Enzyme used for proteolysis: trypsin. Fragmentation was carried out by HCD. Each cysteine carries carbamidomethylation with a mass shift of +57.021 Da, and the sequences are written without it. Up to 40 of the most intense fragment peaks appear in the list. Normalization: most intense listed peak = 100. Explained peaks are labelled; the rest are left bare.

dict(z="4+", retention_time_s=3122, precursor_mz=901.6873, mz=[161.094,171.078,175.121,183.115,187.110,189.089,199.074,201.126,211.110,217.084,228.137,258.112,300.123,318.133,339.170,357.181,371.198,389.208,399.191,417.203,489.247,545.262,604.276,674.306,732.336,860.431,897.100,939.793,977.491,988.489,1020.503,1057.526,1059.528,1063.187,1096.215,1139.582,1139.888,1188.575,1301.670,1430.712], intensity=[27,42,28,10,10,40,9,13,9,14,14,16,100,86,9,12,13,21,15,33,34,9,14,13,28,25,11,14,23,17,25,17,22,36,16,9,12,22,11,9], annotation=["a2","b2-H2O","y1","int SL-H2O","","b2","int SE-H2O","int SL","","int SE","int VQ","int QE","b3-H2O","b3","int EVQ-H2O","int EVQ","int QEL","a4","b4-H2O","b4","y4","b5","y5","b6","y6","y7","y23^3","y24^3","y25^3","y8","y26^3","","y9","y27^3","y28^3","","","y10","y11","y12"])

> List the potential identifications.
TSEVQELQNDLDRETSSLQELEAQKQDAQDR (secure, 99%)

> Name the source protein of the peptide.
Epidermal growth factor receptor substrate 15-like 1 (EPS15L1, Q9UBC2), residues 418 to 448.